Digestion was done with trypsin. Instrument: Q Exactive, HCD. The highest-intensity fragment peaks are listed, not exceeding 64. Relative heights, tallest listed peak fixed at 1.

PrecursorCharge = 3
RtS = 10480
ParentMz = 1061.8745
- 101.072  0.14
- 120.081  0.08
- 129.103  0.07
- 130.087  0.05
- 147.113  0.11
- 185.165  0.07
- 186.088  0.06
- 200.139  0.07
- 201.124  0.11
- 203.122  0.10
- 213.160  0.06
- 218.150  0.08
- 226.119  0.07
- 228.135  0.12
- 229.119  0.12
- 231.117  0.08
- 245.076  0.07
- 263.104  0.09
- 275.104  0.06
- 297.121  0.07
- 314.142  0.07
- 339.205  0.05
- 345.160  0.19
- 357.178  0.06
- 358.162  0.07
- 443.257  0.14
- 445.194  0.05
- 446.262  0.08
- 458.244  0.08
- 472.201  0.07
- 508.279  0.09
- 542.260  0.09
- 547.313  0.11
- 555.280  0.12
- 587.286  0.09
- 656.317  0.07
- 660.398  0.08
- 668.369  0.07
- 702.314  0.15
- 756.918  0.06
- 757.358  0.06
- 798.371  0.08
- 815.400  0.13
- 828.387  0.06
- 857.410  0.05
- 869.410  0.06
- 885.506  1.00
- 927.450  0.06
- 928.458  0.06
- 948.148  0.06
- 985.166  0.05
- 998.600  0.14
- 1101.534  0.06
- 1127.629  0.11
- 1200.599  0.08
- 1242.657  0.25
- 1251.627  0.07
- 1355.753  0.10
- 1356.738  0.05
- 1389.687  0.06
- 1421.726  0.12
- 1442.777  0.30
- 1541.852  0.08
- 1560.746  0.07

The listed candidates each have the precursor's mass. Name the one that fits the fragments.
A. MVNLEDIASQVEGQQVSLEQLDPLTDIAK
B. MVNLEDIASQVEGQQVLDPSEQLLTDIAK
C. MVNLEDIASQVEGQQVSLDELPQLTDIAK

MVNLEDIASQVEGQQVSLDELPQLTDIAK (C). Matches among the b and y ions: 17 for A, 15 for B and 21 for C.

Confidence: firm, 99%
Fragment annotation: 147.113 y1, 218.150 y2, 446.262 y4, 547.313 y5, 660.398 y6, 885.506 y8, 443.257 y8 2+, 998.600 y9, 1127.629 y10, 1242.657 y11, 1355.753 y12, 1442.777 y13, 1541.852 y14, 231.117 b2, 345.160 b3, 458.244 b4, 587.286 b5, 702.314 b6, 815.400 b7, 1101.534 b10, 1200.599 b11, 129.103 y1-H2O, 130.087 y1-NH3, 200.139 y2-H2O, 201.124 y2-NH3, 798.371 b7-NH3, 869.410 b8-NH3, 203.122 a2, 186.088 int(GQ), 226.119 int(PQ), 228.135 int(NL), 229.119 int(DI), 245.076 int(ED), 339.205 int(LPQ), 357.178 int(NLE), 358.162 int(LED), 445.194 int(SLDE), 555.280 int(PQLTD), 101.072 imm(Q)